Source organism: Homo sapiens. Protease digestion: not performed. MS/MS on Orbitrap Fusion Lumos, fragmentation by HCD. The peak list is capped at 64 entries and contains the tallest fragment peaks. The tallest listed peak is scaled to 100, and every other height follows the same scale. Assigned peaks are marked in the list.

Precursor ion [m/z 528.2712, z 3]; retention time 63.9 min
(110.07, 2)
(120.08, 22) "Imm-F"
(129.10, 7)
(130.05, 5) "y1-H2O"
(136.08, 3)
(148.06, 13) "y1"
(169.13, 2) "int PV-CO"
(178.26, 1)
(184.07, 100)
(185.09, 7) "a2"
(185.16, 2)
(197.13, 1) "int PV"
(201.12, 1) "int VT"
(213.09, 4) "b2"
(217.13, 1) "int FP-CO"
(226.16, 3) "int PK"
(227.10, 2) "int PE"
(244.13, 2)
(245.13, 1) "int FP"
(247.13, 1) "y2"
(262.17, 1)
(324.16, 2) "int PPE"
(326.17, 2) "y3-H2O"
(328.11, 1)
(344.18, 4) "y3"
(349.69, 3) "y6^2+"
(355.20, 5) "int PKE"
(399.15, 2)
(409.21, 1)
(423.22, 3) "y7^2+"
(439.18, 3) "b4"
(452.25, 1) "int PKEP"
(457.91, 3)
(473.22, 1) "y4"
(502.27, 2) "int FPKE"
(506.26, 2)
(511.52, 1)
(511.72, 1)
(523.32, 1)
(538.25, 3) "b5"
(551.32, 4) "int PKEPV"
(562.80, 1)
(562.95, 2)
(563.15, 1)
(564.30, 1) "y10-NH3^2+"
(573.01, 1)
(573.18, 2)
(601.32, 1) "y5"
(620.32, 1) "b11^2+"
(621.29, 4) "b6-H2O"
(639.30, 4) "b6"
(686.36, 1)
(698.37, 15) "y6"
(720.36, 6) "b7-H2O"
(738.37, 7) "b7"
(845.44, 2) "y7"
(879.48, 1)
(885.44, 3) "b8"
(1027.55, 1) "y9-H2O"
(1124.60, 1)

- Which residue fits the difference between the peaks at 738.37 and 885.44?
  The two peaks differ by 147.07; this matches phenylalanine (F), residue mass 147.07.

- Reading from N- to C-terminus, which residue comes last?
  Glutamate, E.

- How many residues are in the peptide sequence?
  It has 14 residues.

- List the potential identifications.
    DPPEVTVFPKEPVE - 99%

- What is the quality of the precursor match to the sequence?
  The error is -0.5 ppm, given a calculated m/z of 528.2715.

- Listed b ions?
  b2, b4, b5, b6, b7, b8 and b11.

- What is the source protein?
  HLA class II histocompatibility antigen, DP alpha 1 chain (HLA-DPA1, P20036), residues 116 to 129.